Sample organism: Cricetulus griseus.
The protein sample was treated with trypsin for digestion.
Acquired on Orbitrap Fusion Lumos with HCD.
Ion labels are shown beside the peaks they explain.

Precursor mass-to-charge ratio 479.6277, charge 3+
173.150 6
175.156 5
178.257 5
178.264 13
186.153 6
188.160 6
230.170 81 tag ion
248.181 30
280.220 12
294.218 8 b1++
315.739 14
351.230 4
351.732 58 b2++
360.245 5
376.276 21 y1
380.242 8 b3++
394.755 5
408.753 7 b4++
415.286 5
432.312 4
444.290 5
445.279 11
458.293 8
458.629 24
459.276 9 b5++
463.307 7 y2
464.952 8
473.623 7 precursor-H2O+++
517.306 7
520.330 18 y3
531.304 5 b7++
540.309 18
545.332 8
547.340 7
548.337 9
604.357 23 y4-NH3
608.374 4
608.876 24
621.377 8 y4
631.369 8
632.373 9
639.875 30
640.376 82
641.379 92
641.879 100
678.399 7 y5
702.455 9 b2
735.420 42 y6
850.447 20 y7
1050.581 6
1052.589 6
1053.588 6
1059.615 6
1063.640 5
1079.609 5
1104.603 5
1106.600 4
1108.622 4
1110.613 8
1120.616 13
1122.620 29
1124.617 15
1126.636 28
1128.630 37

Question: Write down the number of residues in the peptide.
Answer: The peptide is 8 residues long.

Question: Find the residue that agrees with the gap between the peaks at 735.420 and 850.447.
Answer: The difference is 115.027, which corresponds to asparagine (N) with deamidation, residue mass 115.027.

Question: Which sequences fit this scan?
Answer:
* [TMT6plex]-K[TMT6plex]N[Deamidated]GGTGSK[TMT6plex], 0.99

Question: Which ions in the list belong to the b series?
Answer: b1, b2, b3, b4, b5 and b7.